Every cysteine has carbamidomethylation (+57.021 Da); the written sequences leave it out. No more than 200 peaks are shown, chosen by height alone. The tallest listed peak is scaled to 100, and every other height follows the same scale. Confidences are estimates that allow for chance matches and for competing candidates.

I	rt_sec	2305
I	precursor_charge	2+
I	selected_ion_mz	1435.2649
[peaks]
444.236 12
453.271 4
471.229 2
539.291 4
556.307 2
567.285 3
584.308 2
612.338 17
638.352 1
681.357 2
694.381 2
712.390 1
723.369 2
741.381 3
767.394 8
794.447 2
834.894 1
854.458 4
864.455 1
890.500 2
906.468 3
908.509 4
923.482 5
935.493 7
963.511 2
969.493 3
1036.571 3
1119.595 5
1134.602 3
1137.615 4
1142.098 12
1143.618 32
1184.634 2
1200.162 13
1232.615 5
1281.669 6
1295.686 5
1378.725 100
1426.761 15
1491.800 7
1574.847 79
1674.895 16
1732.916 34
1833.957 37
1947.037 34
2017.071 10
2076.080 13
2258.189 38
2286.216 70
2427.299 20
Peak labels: 612.338: y6, 741.381: y7, 854.458: y8, 969.493: y9, 1184.634: y11, 1281.669: y12, 1378.725: y13, 1574.847: y15, 1732.916: y17, 1833.957: y18, 1947.037: y19, 2076.080: y20, 2286.216: y22, 1143.618: y22²⁺, 1200.162: y23²⁺, 471.229: b5, 584.308: b6, 681.357: b7, 794.447: b8, 923.482: b9, 1036.571: b10, 1137.615: b11, 1295.686: b13, 1491.800: b15, 2258.189: b22, 723.369: y7-H2O, 1134.602: y22-H2O²⁺, 567.285: b6-NH3, 906.468: b9-NH3, 1119.595: b11-H2O, 556.307: a6, 1426.761: precursor-NH3²⁺, 453.271: internal LPLE, 638.352: internal PPSKDI
Possible peptides:
* GLANDLPLELTGTPVPPSKDIEPAPEAK [99%]
Modified residues: none; Chemical formula: C128H209N31O43; Calculated monoisotopic mass: 2868.5121 Da; Error: +1.1 ppm; Bond coverage: 15 of 27; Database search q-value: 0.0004; Measured neutral mass: 2868.515 Da; Stretches of unproven order: G1-D5, G12-T13, P14-V15, S18-K19, P23-K28

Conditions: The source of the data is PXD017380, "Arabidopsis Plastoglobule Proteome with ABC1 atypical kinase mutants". Origin (species): Arabidopsis thaliana. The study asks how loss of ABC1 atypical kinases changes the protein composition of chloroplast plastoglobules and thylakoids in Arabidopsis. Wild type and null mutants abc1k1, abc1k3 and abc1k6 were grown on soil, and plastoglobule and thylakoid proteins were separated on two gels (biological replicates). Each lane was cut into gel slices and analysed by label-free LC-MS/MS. Sample conditions: strain: Col-0; time: 2.5 weeks growth; medium: soil, 16 hour photoperiod. Enzyme used for proteolysis: trypsin. Instrument for these spectra: Q Exactive.